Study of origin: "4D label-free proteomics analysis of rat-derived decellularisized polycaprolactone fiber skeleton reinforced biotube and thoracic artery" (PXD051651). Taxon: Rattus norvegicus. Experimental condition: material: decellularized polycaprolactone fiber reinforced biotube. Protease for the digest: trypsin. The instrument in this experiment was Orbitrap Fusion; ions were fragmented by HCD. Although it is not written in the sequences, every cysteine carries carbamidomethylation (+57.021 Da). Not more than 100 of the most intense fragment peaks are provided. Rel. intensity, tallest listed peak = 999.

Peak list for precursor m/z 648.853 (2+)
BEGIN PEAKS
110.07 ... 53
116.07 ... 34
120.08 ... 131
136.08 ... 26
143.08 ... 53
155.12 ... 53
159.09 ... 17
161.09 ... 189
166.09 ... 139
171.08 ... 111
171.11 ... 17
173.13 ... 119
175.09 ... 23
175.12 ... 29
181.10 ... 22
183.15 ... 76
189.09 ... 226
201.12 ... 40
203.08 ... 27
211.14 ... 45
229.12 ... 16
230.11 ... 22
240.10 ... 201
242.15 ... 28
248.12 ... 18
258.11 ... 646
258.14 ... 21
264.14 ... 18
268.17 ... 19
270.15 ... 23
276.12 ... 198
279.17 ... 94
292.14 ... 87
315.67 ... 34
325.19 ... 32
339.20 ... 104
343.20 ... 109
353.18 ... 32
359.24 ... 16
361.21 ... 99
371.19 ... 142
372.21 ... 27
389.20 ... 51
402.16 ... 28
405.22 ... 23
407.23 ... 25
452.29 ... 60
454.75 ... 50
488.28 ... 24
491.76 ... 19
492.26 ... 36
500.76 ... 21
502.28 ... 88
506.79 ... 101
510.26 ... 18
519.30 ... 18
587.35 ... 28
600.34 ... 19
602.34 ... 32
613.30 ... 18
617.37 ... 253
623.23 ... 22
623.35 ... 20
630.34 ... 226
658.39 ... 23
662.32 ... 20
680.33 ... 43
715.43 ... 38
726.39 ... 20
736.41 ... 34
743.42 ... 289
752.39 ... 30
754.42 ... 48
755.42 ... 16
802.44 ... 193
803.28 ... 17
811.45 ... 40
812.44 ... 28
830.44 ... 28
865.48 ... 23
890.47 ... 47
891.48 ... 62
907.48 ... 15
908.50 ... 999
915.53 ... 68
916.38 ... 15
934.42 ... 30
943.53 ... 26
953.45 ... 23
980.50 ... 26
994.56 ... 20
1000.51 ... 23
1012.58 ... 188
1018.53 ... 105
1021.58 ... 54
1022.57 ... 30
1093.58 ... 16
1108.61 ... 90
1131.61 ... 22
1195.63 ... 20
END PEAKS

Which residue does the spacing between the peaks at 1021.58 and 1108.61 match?
The peaks are 87.03 apart, matching serine (S) with residue mass 87.03.

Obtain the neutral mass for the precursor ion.
Mass (neutral) 1295.691 Da, computed as (m/z − 1.00728) × 2.

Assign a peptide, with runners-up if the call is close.
TSSIPGHPLQLF
How sure: very high
Close rivals: -

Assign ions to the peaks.
H immonium (110.07), F immonium (120.08), a2+ (161.09), y1+ (166.09), b2-H2O+ (171.08), internal SI-CO (173.13), internal IP-CO (183.15), b2+ (189.09), internal SI (201.12), internal IP (211.14), internal LQ (242.15), a3+ (248.12), b3-H2O+ (258.11), internal IPG (268.17), b3+ (276.12), y2+ (279.17), internal PGH (292.14), internal PLQ (339.20), a4+ (361.21), b4-H2O+ (371.19), b4+ (389.20), internal IPGH (405.22), y3+ (407.23), internal PLQL (452.29), y8++ (454.75), b10-H2O++ (500.76), internal PGHPL (502.28), y5-NH3+ (600.34), y5+ (617.37), internal PGHPLQ (630.34), b7-H2O+ (662.32), b7+ (680.33), y6+ (754.42), y7+ (811.45), b9+ (890.47), y8-NH3+ (891.48), y8+ (908.50), b10-H2O+ (1000.51), b10+ (1018.53), y9+ (1021.58), y10+ (1108.61), b11+ (1131.61), y11+ (1195.63)

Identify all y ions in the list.
y1, y2, y3, y5, y6, y7, y8, y9, y10 and y11.

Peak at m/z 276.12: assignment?
At m/z 276.12 the ion is b3+, which denotes the first 3 residues (TSS), charge 1+.

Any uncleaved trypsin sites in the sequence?
None.